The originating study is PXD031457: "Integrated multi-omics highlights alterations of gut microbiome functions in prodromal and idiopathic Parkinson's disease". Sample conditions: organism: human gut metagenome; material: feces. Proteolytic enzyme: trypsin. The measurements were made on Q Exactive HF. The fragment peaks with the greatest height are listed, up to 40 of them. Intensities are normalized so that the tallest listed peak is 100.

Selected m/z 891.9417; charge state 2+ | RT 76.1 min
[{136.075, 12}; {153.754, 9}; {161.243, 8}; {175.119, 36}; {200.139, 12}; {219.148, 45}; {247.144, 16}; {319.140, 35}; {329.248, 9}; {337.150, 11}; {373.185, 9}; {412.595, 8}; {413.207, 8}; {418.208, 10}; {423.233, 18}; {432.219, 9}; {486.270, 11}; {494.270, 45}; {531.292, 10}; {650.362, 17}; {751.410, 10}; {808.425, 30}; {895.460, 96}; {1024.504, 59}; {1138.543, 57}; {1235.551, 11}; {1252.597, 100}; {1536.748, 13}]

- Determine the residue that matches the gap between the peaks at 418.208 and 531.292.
  The gap comes to 113.084. The residue that fits is leucine or isoleucine (L/I), residue mass 113.084.

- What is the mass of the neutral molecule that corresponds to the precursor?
  It comes to 1781.869 Da, via (m/z − 1.00728) × 2.

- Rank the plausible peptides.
  VFGNLNNESGTGVAFTR
Confidence in the match: secure, 99%

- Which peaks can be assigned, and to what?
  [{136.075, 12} [unassigned]; {153.754, 9} [unassigned]; {161.243, 8} [unassigned]; {175.119, 36} [y1]; {200.139, 12} [unassigned]; {219.148, 45} [a2]; {247.144, 16} [b2]; {319.140, 35} [internal-FGN]; {329.248, 9} [unassigned]; {337.150, 11} [unassigned]; {373.185, 9} [unassigned]; {412.595, 8} [unassigned]; {413.207, 8} [unassigned]; {418.208, 10} [b4]; {423.233, 18} [y3]; {432.219, 9} [unassigned]; {486.270, 11} [unassigned]; {494.270, 45} [y4]; {531.292, 10} [b5]; {650.362, 17} [y6]; {751.410, 10} [y7]; {808.425, 30} [y8]; {895.460, 96} [y9]; {1024.504, 59} [y10]; {1138.543, 57} [y11]; {1235.551, 11} [y12-NH3]; {1252.597, 100} [y12]; {1536.748, 13} [y15]]

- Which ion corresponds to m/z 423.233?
  m/z 423.233 is y3: the last 3 residues (FTR), charge 1+.

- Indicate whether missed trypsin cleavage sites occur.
  Missed sites: 0.